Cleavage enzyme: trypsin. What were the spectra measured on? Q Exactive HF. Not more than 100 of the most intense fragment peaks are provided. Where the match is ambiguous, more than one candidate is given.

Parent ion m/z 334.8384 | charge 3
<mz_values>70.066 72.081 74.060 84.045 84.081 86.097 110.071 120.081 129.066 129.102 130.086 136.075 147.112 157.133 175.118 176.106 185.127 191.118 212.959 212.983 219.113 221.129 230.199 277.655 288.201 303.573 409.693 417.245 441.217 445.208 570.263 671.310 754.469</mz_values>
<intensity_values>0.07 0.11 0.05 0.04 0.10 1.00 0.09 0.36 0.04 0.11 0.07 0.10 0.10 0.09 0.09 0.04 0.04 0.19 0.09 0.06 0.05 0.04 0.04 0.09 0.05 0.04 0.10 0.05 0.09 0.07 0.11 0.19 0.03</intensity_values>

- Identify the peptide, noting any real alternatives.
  {"IAFTEHER": "99%"}

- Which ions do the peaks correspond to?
  175.118 (y1), 441.217 (y3), 570.263 (y4), 671.310 (y5), 409.693 (y6²⁺), 445.208 (y7²⁺), 185.127 (b2), 157.133 (a2), 191.118 (internal AF-CO), 219.113 (internal AF), 74.060 (imm. T), 84.045 (imm. E-H2O), 86.097 (imm. L/I), 110.071 (imm. H), 120.081 (imm. F)

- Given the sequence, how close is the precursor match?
  The error is +0.3 ppm, given a calculated m/z of 334.8383.

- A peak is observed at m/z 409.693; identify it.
  mz=409.693; ion=y6²⁺; description=the last 6 residues (FTEHER), charge 2+